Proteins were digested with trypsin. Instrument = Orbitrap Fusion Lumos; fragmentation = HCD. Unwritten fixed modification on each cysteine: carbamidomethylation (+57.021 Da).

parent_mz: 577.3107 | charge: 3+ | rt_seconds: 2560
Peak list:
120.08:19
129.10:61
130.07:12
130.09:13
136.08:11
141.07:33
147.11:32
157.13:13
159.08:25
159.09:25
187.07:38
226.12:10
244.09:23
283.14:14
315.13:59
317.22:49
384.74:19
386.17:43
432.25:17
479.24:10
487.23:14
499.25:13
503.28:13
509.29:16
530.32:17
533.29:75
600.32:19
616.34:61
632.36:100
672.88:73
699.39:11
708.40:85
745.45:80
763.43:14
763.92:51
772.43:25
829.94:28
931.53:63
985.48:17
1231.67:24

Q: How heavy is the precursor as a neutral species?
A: The value is 1728.910 Da, the product of (m/z − 1.00728) and 3.

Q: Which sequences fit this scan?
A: {"ADQAIGDKWLVTDGLK": 0.99}

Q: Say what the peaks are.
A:
m/z 147.11: y1
m/z 317.22: y3
m/z 432.25: y4
m/z 533.29: y5
m/z 632.36: y6
m/z 745.45: y7
m/z 931.53: y8
m/z 530.32: y9^2
m/z 1231.67: y11
m/z 616.34: y11^2
m/z 672.88: y12^2
m/z 708.40: y13^2
m/z 772.43: y14^2
m/z 829.94: y15^2
m/z 187.07: b2
m/z 315.13: b3
m/z 386.17: b4
m/z 499.25: b5
m/z 985.48: b9
m/z 129.10: y1-H2O
m/z 130.09: y1-NH3
m/z 763.43: y14-H2O^2
m/z 763.92: y14-NH3^2
m/z 159.08: a2
m/z 244.09: int. DQ
m/z 487.23: int. GDKW
m/z 159.09: W immonium

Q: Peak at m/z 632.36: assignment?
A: m/z 632.36 is labelled y6, which refers to the last 6 residues (VTDGLK), charge 1+.

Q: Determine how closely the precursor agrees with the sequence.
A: The expected m/z is 577.3088, making the error +3.2 ppm.

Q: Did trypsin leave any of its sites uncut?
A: 1: after K8.

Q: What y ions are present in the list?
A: y1, y3, y4, y5, y6, y7, y8, y9, y11, y12, y13, y14 and y15.